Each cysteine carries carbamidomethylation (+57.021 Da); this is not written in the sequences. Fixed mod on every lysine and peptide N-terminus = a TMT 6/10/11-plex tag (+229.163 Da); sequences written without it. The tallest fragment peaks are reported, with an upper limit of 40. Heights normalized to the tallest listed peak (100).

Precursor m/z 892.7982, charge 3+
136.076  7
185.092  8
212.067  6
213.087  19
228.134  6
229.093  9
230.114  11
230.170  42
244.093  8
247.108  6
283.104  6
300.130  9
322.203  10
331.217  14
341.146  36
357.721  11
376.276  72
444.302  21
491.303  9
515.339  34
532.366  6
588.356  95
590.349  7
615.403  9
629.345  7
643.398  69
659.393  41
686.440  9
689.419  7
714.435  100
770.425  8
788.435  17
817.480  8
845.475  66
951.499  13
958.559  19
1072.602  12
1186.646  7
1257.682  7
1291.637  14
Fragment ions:
Imm-Y	136.076
internal PD-CO	185.092
internal PD	213.087
internal LN	228.134
internal NN	229.093
whole tag	230.170
internal DQ	244.093
internal NNA	300.130
b1	331.217
internal QPD	341.146
y1	376.276
b2	444.302
y2	491.303
b3	515.339
y3	588.356
a4	615.403
b4	643.398
y4	659.393
a5	686.440
b5	714.435
y5-H2O	770.425
y5	788.435
a6	817.480
b6	845.475
y6	951.499
b7	958.559
b8	1072.602
b9	1186.646
b10	1257.682
y9	1291.637
Assignment: TLAQAMLNNAQPDQYEAPDK
P(correct): 0.99
Other contenders: none
Modified residues: only the fixed ones
Chemical formula: C110[13C]8H188N28[15N]2O38S
Calculated monoisotopic mass: 2675.3631 Da
Precursor mass error: +3.6 ppm
Intensity explained: 91%
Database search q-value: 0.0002

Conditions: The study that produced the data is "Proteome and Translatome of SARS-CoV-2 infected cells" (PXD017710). The sample comes from Homo sapiens. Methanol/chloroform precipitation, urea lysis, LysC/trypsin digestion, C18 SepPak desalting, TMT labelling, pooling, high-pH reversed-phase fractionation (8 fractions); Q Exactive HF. The sample: run type: fraction series; material: cells; fraction: 5. The digestion used trypsin. Spectra from Q Exactive HF, fragmentation method HCD.